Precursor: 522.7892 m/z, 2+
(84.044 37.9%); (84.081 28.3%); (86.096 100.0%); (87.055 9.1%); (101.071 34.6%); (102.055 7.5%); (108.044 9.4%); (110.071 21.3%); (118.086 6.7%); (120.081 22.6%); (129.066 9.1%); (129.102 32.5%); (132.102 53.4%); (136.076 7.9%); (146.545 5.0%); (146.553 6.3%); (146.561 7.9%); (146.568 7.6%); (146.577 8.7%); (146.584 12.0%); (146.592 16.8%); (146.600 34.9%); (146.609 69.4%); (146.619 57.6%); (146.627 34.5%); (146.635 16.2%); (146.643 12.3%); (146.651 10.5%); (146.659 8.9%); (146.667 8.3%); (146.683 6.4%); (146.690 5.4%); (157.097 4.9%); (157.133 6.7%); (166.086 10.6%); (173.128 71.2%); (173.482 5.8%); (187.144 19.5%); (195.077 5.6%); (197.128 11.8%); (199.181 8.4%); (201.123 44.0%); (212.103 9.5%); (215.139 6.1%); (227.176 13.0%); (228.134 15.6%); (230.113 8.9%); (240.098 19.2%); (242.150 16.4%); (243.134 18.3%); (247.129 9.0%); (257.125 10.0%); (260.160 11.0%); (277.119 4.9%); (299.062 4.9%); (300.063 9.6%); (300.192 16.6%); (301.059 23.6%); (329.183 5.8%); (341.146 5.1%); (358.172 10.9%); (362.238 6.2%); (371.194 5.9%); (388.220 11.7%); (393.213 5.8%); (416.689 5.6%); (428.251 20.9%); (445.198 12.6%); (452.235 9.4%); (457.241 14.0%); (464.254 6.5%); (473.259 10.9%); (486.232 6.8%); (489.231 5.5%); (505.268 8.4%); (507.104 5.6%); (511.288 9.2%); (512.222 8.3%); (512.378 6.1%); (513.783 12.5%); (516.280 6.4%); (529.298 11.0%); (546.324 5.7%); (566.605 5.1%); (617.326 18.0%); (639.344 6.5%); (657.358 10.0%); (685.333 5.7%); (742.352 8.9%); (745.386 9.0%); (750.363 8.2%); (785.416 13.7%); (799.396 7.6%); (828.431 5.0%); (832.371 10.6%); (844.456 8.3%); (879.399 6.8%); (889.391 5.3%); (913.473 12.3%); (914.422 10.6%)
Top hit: SLVQTQQQL, confident, 99%
Modified residues: none | Monoisotopic mass: 1043.5611 Da | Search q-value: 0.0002 | Protein: Sorting nexin-2 (SNX2, O60749) | Protein positions: 496-504 | Residues the ladder does not order: S1-L2
Fragment ions:
84.044 immonium Q-NH3
86.096 immonium L/I
101.071 immonium Q
132.102 y1
173.128 a2
201.123 b2
242.150 y2-H2O
243.134 y2-NH3
260.160 y2
300.192 b3
329.183 internal-VQT
358.172 internal-QTQ
371.194 y3-NH3
388.220 y3
428.251 b4
457.241 internal-VQTQ
486.232 internal-QTQQ
511.288 b5-H2O
513.783 parent-H2O^2
516.280 y4
529.298 b5
617.326 y5
639.344 b6-H2O
657.358 b6
745.386 y6
785.416 b7
844.456 y7
913.473 b8

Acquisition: The analysed material came from Homo sapiens. Sample conditions: run type: fraction series; strain: SK-N-MC expressing HLA-A*02:01; material: cells; health: Ewing sarcoma; treatment: interferon gamma; dose: 100 IU/mL; time: 24 h; extract: HLA class I peptides (bb7.2 immunoprecipitation); fraction: 4. A protease was not used on the sample before the peptides were measured. Spectra from Orbitrap Fusion, fragmentation method HCD.